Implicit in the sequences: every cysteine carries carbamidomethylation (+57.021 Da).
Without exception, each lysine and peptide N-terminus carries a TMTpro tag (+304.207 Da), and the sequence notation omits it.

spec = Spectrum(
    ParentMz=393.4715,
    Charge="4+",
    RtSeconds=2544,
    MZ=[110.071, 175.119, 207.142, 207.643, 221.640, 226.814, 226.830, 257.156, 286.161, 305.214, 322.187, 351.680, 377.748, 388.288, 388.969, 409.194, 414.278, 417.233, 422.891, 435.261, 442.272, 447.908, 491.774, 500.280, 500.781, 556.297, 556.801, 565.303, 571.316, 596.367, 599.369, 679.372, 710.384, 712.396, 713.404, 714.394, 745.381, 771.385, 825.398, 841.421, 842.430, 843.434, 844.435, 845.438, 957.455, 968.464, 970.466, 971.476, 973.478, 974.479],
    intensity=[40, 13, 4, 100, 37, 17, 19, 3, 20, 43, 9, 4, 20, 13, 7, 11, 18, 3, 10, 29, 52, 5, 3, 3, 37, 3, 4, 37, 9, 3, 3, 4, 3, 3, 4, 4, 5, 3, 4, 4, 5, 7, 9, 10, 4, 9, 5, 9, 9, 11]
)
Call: HEMDKFR (99%)
Chemical formula: C57[13C]14H113N15[15N]4O18S
Calculated monoisotopic mass: 1569.8583 Da
Mass error: -0.9 ppm
Backbone bonds with an ion: 6 of 6
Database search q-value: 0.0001
Precursor neutral mass: 1569.857 Da
Order not shown by the fragments: none
Peak identities:
| m/z | ion |
|---|---|
| 110.071 | imm. H |
| 175.119 | y_1+ |
| 221.640 | b_1++ |
| 286.161 | b_2++ |
| 305.214 | intact tag |
| 322.187 | y_2+ |
| 351.680 | b_3++ |
| 377.748 | y_3++ |
| 388.969 | precursor-H2O++++ |
| 409.194 | b_4++ |
| 414.278 | a_1+ |
| 417.233 | b_5+++ |
| 435.261 | y_4++ |
| 442.272 | b_1+ |
| 491.774 | y_5-H2O++ |
| 500.781 | y_5++ |
| 556.297 | y_6-H2O++ |
| 556.801 | y_6-H2O++ 13C |
| 565.303 | y_6++ |
| 571.316 | b_2+ |
| 679.372 | int. MDK |

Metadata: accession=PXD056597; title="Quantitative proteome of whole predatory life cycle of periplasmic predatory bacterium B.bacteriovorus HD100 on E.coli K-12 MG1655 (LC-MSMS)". Sample species: Bdellovibrio bacteriovorus HD100. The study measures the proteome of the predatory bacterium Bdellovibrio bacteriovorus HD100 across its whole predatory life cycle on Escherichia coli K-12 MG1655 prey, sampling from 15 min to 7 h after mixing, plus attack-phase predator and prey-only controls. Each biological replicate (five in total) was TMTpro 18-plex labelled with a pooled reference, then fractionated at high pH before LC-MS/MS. The protease here was trypsin. Mass spectrometer used: Orbitrap Fusion Lumos.